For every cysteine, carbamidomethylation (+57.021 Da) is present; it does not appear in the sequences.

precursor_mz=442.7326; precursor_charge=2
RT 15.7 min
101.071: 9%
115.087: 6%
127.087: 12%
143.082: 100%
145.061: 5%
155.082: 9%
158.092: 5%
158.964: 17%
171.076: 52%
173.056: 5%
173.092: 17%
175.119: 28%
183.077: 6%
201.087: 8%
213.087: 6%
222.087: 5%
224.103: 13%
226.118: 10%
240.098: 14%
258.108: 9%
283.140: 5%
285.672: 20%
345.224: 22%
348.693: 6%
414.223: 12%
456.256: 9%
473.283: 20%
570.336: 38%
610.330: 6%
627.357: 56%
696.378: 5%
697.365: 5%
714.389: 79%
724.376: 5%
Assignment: GP(ox)SGPQGIR
Conf.: 0.90
Molecular formula: C36H61N13O13 | Matched intensity: 91% | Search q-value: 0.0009 | Protein: Collagen alpha-2(I) chain (COL1A2, P08123) | Position in protein: 997-1005 | Taxon: Homo sapiens
Annotation:
m/z 175.12: y1
m/z 345.22: y3
m/z 473.28: y4
m/z 570.34: y5
m/z 285.67: y5(2+)
m/z 627.36: y6
m/z 714.39: y7
m/z 414.22: y8(2+)
m/z 171.08: b2
m/z 258.11: b3
m/z 158.09: y1-17
m/z 456.26: y4-17
m/z 610.33: y6-17
m/z 696.38: y7-18
m/z 697.37: y7-17
m/z 348.69: y7-18(2+)
m/z 240.10: b3-18
m/z 143.08: a2
m/z 127.09: int(GP-28)
m/z 145.06: int(SG)
m/z 155.08: int(GP)
m/z 173.09: int(P(ox)S-28)
m/z 183.08: int(P(ox)S-18)
m/z 201.09: int(P(ox)S)
m/z 226.12: int(PQ)
m/z 283.14: int(GPQ)
m/z 101.07: Imm-Q

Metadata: The biological source of the sample is Homo sapiens. Sample conditions: material: Achilles tendon; extract: interfascicular matrix (laser capture). The enzyme used for digestion was trypsin. The measurements were made on Q Exactive.